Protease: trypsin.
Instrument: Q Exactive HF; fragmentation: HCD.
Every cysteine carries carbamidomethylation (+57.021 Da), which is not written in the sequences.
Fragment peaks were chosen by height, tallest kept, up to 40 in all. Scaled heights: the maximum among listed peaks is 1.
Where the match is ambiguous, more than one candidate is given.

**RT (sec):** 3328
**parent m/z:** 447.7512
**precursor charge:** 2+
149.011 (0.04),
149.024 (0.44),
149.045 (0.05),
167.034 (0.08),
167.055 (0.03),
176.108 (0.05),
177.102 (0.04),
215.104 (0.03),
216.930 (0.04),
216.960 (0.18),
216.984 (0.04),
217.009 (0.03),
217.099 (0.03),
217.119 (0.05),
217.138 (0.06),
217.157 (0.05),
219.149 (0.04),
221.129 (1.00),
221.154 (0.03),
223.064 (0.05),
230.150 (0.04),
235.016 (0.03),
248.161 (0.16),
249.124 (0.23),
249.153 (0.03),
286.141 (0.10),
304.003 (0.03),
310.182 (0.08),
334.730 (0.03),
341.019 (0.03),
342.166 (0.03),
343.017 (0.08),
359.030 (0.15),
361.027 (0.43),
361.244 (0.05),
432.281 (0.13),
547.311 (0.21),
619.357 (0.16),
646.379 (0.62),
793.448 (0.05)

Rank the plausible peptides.
- TFVDALTK | 99%

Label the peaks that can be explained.
internal-VD = 215.10 | a2 = 221.13 | y2-18 = 230.15 | y2 = 248.16 | b2 = 249.12 | internal-VDA = 286.14 | y3 = 361.24 | y4 = 432.28 | y5 = 547.31 | y6 = 646.38 | y7 = 793.45

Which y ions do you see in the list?
y2, y3, y4, y5, y6 and y7.

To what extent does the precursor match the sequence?
Compared with the calculated m/z (447.7502), the error amounts to +2.2 ppm.

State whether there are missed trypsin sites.
It has none.

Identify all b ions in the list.
b2.